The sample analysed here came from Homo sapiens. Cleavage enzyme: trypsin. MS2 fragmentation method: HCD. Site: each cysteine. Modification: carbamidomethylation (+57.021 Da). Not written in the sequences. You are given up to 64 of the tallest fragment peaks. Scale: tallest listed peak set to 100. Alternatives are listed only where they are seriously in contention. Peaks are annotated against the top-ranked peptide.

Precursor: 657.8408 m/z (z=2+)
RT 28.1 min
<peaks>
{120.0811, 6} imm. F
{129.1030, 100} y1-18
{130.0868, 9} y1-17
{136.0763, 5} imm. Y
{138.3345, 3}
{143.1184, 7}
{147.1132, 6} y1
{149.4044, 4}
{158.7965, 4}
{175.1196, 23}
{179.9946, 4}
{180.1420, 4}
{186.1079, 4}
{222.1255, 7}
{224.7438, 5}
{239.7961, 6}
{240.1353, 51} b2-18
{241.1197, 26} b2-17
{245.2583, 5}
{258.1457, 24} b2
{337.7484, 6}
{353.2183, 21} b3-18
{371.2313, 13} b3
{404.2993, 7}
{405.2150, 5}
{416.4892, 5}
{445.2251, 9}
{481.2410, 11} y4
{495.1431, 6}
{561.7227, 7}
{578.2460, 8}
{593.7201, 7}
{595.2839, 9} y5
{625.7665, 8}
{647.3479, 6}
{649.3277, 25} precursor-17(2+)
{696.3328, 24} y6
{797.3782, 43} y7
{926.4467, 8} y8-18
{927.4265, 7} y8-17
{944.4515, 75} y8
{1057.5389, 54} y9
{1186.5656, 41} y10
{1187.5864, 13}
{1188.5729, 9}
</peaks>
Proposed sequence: KEIFTTNNGYK
Reliability: 99%
Modified residues: none
Matched intensity: 76%
Protein: Intraflagellar transport protein 52 homolog (IFT52, Q9Y366)
Measured neutral mass: 1313.667 Da
Residues whose order the peaks leave open: N8-Y10